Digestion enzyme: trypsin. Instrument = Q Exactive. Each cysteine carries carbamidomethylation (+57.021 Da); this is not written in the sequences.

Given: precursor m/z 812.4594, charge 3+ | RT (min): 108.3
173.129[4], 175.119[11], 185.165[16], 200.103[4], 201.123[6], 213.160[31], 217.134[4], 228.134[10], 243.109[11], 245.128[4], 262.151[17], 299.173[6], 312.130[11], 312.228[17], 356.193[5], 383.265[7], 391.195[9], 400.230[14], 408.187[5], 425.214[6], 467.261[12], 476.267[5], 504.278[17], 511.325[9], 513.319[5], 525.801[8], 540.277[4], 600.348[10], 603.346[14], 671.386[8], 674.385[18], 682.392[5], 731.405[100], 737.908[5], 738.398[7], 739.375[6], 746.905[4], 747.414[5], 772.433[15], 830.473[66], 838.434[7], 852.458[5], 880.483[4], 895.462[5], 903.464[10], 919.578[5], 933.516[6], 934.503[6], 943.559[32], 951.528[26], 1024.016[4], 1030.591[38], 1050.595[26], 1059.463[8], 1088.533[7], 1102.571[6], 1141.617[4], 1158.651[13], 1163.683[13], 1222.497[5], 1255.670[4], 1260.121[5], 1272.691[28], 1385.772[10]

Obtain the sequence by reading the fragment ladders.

The precursor ion at m/z 812.4594 carries charge 3+, so its neutral mass is 2434.356 Da.

y series, C-terminal residue first, counted from water plus a proton (19.018):
y1 175.119: +156.101 = R
y2 262.151: +87.032 = S
y3 391.195: +129.044 = E
y4 504.278: +113.083 = L/I
y5 603.346: +99.068 = V
y6 674.385: +71.039 = A
y7 731.405: +57.020 = G
y8 830.473: +99.068 = V
y9 943.559: +113.086 = L/I
y10 1030.591: +87.032 = S
y11 1158.651: +128.060 = Q
y12 1272.691: +114.040 = N
y13 1385.772: +113.081 = L/I
Intact peptide (MH+) less the final y ion: 1049.59 = an open gap

Starting from a proton (1.007), the b series reads from the N-terminus:
b2 213.160: +212.153 = a gap that could be L/I + V
b3 312.228: +99.068 = V
b4 383.265: +71.037 = A
b5 511.325: +128.060 = Q
b 682.392: +171.067 = a gap that could be G + N
b 880.483: +198.091 = a gap that could be P + T
b 951.528: +71.045 = A
b 1050.595: +99.067 = V
b 1163.683: +113.088 = L/I

These steps get as far as [gap 212.153]VAQ[gap 171.067][gap 198.091]AVLNQSLVGAVLESR, leaving the gaps open. Any L could be I.

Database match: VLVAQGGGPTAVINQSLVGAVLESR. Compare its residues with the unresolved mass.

Gap 212.153 -> VL (212.152)
Gap 171.067 -> GGG (171.064)
Gap 198.091 -> PT (198.100)
Calculated mass 2434.354 Da; observed 2434.356 Da.

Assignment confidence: 0.99
Peak annotations: int(SL-CO) at 173.13, y(1) at 175.12, a(2) at 185.17, int(AQ) at 200.10, int(SL) at 201.12, b(2) at 213.16, int(IN) at 228.13, int(NQ) at 243.11, y(2)-NH3 at 245.13, y(2) at 262.15, int(VAQ) at 299.17, b(3) at 312.23, int(INQ) at 356.19, b(4) at 383.27, y(3) at 391.20, y(4) at 504.28, b(5) at 511.33, y(5) at 603.35, y(6) at 674.39, b(8) at 682.39, y(7) at 731.41, y(8) at 830.47, b(10) at 880.48, b(11)-H2O at 933.52, y(9) at 943.56, b(11) at 951.53, y(10) at 1030.59, b(12) at 1050.60, y(11)-NH3 at 1141.62, y(11) at 1158.65, b(13) at 1163.68, y(12)-NH3 at 1255.67, y(12) at 1272.69, y(13) at 1385.77